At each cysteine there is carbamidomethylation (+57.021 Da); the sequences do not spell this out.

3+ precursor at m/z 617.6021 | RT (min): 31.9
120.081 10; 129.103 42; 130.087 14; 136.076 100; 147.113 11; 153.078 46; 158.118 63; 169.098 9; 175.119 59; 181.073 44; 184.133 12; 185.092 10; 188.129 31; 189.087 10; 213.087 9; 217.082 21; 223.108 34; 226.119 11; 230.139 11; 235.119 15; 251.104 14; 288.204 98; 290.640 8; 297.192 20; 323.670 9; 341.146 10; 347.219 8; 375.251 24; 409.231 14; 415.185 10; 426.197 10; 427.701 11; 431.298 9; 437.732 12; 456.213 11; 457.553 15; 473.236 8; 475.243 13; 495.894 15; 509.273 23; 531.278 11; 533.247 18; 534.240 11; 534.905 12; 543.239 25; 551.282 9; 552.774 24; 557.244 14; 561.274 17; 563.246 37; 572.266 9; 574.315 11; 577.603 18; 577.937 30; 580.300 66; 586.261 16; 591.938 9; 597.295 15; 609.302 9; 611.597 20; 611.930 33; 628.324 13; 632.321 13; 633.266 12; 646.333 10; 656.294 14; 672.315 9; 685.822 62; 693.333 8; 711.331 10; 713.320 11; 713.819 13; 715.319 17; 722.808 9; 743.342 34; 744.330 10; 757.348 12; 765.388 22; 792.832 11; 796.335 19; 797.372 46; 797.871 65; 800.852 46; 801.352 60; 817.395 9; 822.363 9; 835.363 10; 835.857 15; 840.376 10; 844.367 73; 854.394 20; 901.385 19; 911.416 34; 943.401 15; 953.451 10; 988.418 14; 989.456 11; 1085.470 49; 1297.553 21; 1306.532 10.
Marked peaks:
mz,ion
136.076,imm Y
844.367,y13(2+)
685.822,y10(2+)
801.352,y12(2+) iso1
175.119,y1
800.852,y12(2+)
563.246,y13(3+)
743.342,y11(2+)
223.108,a2
611.930,parent-NH3(3+)
552.774,y8(2+)
611.597,parent-H2O(3+)
835.857,y13-NH3(2+)
495.894,y11(3+)
251.104,b2
475.243,y3
534.240,y12(3+)
574.315,y4
835.363,y13-H2O(2+)
817.395,y6
Proposed sequence: YSDDHEMRNEVYHR
Confidence: 99%
PTMs: none
Calculated monoisotopic mass: 1849.7802 Da
Precursor error: +2.3 ppm
Share of listed intensity explained: 31%
Source protein: Cysteine protease ATG4C (ATG4C, Q96DT6)
Position in protein: 185-198
Precursor neutral mass: 1849.784 Da

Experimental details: Sample species: Homo sapiens. Recorded for this sample: run type: fraction series; strain: HEK293; material: cells; dose: 250 µg peptide; fraction: 04. Digestion of the proteins employed trypsin. Peptides were fragmented with HCD.